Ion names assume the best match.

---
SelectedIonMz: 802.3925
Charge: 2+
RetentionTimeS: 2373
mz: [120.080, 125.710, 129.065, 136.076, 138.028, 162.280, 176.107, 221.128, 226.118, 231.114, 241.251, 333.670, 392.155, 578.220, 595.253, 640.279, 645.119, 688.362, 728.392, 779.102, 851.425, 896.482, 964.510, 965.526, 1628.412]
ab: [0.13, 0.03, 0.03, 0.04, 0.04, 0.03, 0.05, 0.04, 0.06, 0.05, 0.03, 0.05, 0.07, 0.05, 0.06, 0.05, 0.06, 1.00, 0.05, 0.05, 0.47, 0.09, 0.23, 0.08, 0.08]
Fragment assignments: 688.362 = y6; 851.425 = y7; 964.510 = y8; 120.080 = immonium F; 392.155 = internal-NNY; 226.118 = internal-PQ; 640.279 = b5; 231.114 = b2-H2O; 221.128 = a2; 136.076 = immonium Y
Match: FTNNYIYPQSQTK (prob. 90%)
Mass error: +1.6 ppm | Residues whose order the peaks leave open: F1-Y5, P8-K13

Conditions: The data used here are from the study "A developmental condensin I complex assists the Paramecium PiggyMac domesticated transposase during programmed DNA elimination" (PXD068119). Species sampled: Paramecium tetraurelia. The digest was prepared with trypsin. Acquisition was done on timsTOF Pro 2.